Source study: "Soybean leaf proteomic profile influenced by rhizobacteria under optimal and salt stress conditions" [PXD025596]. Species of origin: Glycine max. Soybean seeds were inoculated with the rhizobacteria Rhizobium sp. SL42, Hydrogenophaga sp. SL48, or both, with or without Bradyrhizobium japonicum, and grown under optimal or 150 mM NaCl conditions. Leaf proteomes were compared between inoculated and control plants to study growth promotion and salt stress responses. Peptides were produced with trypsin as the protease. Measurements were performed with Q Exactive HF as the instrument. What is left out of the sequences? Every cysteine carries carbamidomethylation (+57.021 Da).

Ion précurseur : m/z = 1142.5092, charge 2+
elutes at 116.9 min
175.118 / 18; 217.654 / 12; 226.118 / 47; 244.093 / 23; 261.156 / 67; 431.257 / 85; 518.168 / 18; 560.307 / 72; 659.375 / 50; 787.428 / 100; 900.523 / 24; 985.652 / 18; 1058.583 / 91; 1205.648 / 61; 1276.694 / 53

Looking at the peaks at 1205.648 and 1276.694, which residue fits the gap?
gap=71.046; residue=alanine (A); residue mass=71.037

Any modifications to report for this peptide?
No.

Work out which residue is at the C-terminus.
Lysine, symbol K.

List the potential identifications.
DQGGCGSCWAFSAIGAVEGINK (confidence 99%)

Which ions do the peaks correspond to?
244.093  b2
261.156  y2
431.257  y4
518.168  b5
560.307  y5
659.375  y6
787.428  y8
900.523  y9
1058.583  y11
1205.648  y12
1276.694  y13

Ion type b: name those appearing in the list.
b2 and b5.